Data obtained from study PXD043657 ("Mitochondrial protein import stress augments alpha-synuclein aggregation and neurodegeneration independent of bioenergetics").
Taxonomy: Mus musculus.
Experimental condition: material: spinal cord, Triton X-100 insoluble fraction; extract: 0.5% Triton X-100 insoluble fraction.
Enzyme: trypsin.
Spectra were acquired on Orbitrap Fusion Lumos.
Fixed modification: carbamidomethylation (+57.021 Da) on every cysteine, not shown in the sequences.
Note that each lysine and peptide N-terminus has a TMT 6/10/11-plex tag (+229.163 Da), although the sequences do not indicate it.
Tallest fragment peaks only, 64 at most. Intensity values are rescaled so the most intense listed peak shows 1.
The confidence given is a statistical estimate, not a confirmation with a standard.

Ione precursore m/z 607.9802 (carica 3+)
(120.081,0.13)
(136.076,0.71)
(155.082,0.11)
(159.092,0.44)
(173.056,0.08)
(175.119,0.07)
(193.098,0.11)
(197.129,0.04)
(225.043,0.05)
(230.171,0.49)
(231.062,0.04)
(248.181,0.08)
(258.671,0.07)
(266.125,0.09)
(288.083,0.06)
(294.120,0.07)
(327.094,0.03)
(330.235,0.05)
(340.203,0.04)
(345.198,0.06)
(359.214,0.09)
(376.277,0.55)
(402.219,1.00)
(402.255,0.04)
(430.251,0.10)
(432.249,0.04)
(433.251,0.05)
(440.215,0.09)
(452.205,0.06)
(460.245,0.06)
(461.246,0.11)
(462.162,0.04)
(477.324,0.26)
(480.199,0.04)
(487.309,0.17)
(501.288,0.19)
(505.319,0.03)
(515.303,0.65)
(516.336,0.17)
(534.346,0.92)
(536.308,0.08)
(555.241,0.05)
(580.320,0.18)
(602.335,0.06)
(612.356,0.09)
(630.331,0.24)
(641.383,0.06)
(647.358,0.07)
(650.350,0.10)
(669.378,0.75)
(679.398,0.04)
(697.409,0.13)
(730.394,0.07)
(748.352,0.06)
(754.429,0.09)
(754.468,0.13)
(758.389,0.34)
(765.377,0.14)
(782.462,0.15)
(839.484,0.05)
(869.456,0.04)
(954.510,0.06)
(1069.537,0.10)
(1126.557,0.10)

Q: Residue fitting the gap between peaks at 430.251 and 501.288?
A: The two peaks differ by 71.037; this matches alanine (A), residue mass 71.037.

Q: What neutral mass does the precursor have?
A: The m/z less the proton mass (1.00728), all multiplied by 3, is 1820.919 Da.

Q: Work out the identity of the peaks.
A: [(159.092, "immonium W"), (230.171, "whole tag"), (359.214, "b1"), (376.277, "y1"), (402.255, "a2"), (430.251, "b2"), (501.288, "b3"), (536.308, "y2"), (602.335, "a4"), (630.331, "b4"), (650.350, "y3"), (730.394, "a5"), (748.352, "y4-NH3"), (758.389, "b5"), (765.377, "y4")]

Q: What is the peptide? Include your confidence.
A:
  EAAEQWLDNCK - very strong, 99%

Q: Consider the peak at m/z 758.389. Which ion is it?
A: m/z 758.389, ion b5, the first 5 residues (EAAEQ), charge 1+.